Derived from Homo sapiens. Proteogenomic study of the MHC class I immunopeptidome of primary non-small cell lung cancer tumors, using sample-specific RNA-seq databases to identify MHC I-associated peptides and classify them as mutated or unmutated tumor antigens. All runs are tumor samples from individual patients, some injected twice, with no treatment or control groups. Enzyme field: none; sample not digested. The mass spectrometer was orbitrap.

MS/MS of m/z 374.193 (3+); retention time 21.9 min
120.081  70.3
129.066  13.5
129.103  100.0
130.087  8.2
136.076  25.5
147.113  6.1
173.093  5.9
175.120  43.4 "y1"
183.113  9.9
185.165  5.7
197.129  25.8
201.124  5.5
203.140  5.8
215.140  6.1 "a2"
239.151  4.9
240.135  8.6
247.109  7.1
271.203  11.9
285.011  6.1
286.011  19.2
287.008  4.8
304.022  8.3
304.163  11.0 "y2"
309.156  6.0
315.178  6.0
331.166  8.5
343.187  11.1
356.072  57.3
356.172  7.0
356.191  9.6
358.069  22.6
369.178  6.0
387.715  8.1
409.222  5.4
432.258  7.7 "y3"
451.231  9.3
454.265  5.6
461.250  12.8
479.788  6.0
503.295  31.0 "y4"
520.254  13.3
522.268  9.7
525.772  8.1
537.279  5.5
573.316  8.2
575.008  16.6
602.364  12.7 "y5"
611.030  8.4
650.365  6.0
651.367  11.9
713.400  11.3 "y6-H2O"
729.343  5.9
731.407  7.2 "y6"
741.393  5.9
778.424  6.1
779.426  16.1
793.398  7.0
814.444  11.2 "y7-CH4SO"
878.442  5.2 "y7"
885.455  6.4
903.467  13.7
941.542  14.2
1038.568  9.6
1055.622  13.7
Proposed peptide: EIM[Oxidation]EVAKER (prob. 99%)
Chemical formula: C46H81N13O17S | Explained intensity: 17% | Source protein: Splicing factor ESS-2 homolog (ESS2, Q96DF8) | Protein's organism: Homo sapiens | Order not shown by the fragments: E1-I2